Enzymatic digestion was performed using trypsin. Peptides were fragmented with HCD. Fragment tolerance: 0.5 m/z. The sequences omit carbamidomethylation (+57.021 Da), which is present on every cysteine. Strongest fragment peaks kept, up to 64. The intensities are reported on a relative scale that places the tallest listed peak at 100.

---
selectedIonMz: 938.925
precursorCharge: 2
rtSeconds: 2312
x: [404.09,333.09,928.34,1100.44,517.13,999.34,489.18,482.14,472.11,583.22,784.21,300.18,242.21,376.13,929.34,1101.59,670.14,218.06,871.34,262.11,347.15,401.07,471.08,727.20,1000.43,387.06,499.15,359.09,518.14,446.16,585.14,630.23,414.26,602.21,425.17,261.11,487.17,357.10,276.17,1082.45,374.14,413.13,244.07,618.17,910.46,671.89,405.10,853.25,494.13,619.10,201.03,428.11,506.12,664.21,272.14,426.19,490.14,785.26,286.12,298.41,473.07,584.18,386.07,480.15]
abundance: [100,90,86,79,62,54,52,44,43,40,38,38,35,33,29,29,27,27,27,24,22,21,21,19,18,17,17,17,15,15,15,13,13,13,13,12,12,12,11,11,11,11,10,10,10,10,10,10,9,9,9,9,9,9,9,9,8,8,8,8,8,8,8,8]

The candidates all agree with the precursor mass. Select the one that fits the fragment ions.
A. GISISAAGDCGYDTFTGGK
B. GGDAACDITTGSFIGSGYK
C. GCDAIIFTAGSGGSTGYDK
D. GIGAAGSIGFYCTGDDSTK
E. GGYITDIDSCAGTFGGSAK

C, that is, GCDAIIFTAGSGGSTGYDK.

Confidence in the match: 99%
Fragment annotation: 218.06 (b2), 244.07 (y2-H2O), 262.11 (y2), 333.09 (b3), 386.07 (b4-H2O), 404.09 (b4), 405.10 (b4 iso1), 425.17 (y3), 482.14 (y4), 489.18 (a5), 499.15 (b5-H2O), 517.13 (b5), 518.14 (b5 iso1), 583.22 (y5), 584.18 (y5 iso1), 602.21 (a6), 630.23 (b6), 670.14 (y6), 727.20 (y7), 784.21 (y8), 785.26 (y8 iso1), 871.34 (y9), 910.46 (y18^2), 928.34 (y10), 929.34 (y10 iso1), 999.34 (y11), 1000.43 (y11 iso1), 1082.45 (y12-H2O), 1100.44 (y12), 1101.59 (y12 iso1)